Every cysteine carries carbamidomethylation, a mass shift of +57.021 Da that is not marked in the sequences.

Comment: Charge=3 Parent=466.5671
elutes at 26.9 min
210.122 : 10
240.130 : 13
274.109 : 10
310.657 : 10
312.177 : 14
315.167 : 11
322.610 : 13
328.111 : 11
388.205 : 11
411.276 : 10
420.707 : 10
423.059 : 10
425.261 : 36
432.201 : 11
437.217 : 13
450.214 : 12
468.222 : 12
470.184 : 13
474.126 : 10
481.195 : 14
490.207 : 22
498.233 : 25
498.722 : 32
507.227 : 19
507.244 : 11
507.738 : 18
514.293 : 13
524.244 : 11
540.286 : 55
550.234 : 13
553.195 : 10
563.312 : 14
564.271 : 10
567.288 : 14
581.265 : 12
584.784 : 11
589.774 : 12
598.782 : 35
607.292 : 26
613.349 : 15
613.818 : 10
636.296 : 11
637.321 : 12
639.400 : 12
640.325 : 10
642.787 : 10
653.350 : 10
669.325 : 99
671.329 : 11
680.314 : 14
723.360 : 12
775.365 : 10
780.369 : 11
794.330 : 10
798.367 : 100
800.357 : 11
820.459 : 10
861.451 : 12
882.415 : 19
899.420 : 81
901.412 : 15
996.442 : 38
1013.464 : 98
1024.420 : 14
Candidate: ALSLNTEEDIHR - high, 99%
Mods: none | Molecular formula: C58H96N18O22 | Calculated monoisotopic mass: 1396.6947 Da | Precursor error: -10.8 ppm | Intensity explained: 53% | Bonds covered: 8 of 11 | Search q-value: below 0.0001 | Species: Homo sapiens | Cleavage: one end was not made by the enzyme | Order taken from the database: A1-L2, S3-L4, H11-R12
Fragment matches:
| m/z | ion |
|---|---|
| 312.177 | y2 |
| 315.167 | int. SLN |
| 425.261 | y3 |
| 450.214 | y7^2 |
| 498.233 | y8-18^2 |
| 498.722 | y8-17^2 |
| 540.286 | y4 |
| 598.782 | y10-17^2 |
| 607.292 | y10^2 |
| 669.325 | y5 |
| 780.369 | y6-18 |
| 798.367 | y6 |
| 899.420 | y7 |
| 996.442 | y8-17 |
| 1013.464 | y8 |

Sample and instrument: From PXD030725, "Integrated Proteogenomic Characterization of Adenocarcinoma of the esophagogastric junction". In terms of species, the sample is from Homo sapiens. Proteomic and phosphoproteomic profiling of esophagogastric junction adenocarcinoma tumors and paired normal adjacent tissues from patients. The design supports tumor versus normal adjacent tissue comparisons and comparison of proteomic subtypes among tumors. Enzymatic digestion was performed using trypsin. Run on autoflex.